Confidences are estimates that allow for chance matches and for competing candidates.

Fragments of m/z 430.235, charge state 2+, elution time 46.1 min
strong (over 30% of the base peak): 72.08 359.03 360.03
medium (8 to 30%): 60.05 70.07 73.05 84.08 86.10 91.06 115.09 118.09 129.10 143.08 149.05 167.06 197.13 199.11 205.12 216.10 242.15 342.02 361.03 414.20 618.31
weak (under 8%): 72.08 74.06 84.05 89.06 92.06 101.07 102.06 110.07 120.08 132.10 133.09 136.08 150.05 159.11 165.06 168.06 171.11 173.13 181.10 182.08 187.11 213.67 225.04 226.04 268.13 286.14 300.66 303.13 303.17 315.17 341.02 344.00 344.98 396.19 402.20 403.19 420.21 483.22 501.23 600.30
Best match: AAVPTSQSV
Match confidence: confident
Chemical formula: C36H62N10O14; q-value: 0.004; Source protein: Zinc fingers and homeoboxes protein 1 (ZHX1, Q9UKY1); Position in protein: 445-453; Species: Homo sapiens; Observed mass: 858.455 Da
Ions assigned: y1+ +V = 118.09 | y2+ +S = 205.12 | y4+ +SQ = 420.21 | y6+ +PT = 618.31 | b2+ +AA = 143.08 | b3+ +V = 242.15 | y2-H2O+ = 187.11 | y3-H2O+ = 315.17 | y4-H2O+ = 402.20 | y4-NH3+ = 403.19 | y6-H2O+ = 600.30 | a2+ = 115.09 | int. PTS-H2O = 268.13 | int. PTS = 286.14 | int. SQS = 303.13 | int. PTSQ = 414.20 | int. PTSQS = 501.23 | S immonium = 60.05 | P immonium = 70.07 | V immonium = 72.08 | T immonium = 74.06 | Q-NH3 immonium = 84.05 | Q immonium = 101.07

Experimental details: Organism of origin: Homo sapiens. The sample: strain: HAP1; material: cultured cells; extract: HLA class I immunopeptides (W6/32 immunoprecipitation). Enzyme: none (no digestion step). Mass spectrometer: Q Exactive HF. Fragmentation method: HCD.